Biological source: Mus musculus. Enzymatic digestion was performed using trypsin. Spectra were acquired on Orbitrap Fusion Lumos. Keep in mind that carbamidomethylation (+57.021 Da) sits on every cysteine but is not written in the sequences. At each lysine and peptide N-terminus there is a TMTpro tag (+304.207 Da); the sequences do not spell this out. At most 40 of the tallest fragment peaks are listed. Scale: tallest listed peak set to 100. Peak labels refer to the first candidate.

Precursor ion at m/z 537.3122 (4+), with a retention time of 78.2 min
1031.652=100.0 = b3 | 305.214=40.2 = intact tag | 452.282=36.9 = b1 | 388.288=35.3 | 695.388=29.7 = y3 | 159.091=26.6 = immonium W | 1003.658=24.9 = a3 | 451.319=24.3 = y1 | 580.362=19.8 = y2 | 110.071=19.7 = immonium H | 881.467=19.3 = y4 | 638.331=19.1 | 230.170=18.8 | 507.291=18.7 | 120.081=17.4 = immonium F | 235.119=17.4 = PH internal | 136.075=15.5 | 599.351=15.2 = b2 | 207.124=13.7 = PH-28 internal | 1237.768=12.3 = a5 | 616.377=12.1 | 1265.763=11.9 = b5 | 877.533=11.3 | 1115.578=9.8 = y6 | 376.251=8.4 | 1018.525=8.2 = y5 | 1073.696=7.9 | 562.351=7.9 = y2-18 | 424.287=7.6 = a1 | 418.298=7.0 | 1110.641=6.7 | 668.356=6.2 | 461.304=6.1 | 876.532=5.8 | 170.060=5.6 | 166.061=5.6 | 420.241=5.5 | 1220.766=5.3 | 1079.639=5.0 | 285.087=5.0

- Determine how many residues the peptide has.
  Peptide length = 9 residues.

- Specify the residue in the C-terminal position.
  Lysine [K].

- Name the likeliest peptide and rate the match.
  FFKPHWDEK, near certain, 99%

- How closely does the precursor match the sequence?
  Expected m/z 537.3121; deviation +0.2 ppm.

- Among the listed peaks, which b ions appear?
  b1, b2, b3 and b5.

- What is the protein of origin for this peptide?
  Serpin H1 (Serpinh1, P19324), residues 204 to 212.